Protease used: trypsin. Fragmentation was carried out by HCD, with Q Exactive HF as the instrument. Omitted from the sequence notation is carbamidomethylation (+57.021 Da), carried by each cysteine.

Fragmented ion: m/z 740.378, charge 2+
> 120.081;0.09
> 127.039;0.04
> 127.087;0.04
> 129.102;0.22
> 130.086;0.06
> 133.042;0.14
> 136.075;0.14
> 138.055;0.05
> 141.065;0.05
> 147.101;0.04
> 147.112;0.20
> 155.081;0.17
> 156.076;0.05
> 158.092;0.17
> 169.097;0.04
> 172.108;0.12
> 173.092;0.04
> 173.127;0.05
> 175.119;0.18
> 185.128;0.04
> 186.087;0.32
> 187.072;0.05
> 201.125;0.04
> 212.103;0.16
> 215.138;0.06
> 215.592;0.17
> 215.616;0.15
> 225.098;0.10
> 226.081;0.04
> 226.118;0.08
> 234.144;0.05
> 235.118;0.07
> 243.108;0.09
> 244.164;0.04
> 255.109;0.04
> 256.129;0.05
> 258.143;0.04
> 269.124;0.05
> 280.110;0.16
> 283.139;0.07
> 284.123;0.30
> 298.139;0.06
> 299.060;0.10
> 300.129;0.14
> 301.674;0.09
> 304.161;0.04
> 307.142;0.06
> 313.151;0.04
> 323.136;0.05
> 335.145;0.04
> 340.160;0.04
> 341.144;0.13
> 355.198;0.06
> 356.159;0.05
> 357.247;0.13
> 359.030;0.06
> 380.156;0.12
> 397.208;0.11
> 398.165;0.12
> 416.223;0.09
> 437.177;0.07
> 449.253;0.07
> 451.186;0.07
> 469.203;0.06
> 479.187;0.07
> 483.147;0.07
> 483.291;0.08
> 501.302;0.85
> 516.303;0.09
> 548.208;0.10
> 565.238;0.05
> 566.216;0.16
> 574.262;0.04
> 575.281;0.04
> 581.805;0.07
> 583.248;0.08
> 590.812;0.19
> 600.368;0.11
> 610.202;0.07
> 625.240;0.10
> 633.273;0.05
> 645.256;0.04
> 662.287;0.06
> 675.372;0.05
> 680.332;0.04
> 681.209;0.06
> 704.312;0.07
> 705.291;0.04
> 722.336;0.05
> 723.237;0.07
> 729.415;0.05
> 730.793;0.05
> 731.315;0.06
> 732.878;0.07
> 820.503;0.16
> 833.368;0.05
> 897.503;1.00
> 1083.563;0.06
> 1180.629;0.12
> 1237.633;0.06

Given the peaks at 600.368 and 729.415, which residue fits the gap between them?
The step is 129.047; glutamate (E) has residue mass 129.043 and matches it.

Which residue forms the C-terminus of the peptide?
Lysine, symbol K.

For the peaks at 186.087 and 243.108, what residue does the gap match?
The observed gap, 57.021, agrees with the residue mass of glycine (G), 57.021.

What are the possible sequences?
NAGGPGEPAEVPGTVK
Posterior probability: 99%

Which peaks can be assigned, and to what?
y1 +K	147.112
y5	501.302
y6 +V	600.368
y7 +E	729.415
y9 +PA	897.503
y9++	449.253
y11 +GE	1083.563
y12 +P	1180.629
y12++	590.812
y13 +G	1237.633
b2 +NA	186.087
b3 +G	243.108
b4 +G	300.129
b7 +PGE	583.248
y1-H2O	129.102
y1-NH3	130.086
y5-H2O	483.291
y12-H2O++	581.805
b3-H2O	225.098
b3-NH3	226.081
b5-NH3	380.156
b6-NH3	437.177
b7-H2O	565.238
b7-NH3	566.216
b8-H2O	662.287
a2	158.092
int GP-CO	127.087
int GP	155.081
int PA	169.097
int TV-CO	173.127
int GE	187.072
int TV	201.125
int GGP	212.103
int PGT	256.129
int GTV	258.143
int GGPG	269.124
int AGGP	283.139
int PGE	284.123
int EPA	298.139
int GPGE	341.144
int VPGT	355.198
int PAEV	397.208

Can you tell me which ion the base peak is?
The identity of the m/z 897.503 peak is y9: the last 9 residues (PAEVPGTVK), charge 1+.